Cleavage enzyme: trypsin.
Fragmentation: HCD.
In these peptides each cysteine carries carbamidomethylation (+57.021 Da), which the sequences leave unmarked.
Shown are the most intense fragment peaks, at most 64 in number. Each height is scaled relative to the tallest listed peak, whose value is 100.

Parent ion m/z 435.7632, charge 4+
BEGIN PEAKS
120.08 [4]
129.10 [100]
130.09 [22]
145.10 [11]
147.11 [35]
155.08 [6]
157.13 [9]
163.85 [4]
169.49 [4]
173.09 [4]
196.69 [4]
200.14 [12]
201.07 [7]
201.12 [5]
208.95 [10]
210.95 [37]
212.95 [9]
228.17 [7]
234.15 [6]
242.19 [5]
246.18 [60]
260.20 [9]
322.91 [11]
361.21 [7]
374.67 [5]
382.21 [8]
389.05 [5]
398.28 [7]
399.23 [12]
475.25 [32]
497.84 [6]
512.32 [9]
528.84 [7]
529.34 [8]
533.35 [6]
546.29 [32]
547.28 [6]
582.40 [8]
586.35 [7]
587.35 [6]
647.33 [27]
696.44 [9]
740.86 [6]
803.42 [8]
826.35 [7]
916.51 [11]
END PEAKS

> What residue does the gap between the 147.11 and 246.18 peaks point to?
The gap amounts to 99.07; the matching residue is valine (V) at residue mass 99.07.

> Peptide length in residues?
17 amino acid residues.

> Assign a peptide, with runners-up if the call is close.
AKAQIALKLGVTANDVK
Reliability: 99%

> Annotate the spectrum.
129.10 is y1-18, 130.09 is y1-17, 145.10 is TA-28 internal, 147.11 is y1, 155.08 is TA-18 internal, 173.09 is TA internal, 200.14 is b2, 201.12 is VT internal, 228.17 is y2-18, 242.19 is LK internal, 246.18 is y2, 361.21 is y3, 382.21 is b4-17, 398.28 is KLGV internal, 399.23 is b4, 475.25 is y4, 512.32 is b5, 546.29 is y5, 647.33 is y6, 696.44 is b7, 803.42 is y8, 916.51 is y9

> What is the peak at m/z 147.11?
m/z 147.11, ion y1, the last residue (K), charge 1+.

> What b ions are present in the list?
b2, b4, b5 and b7.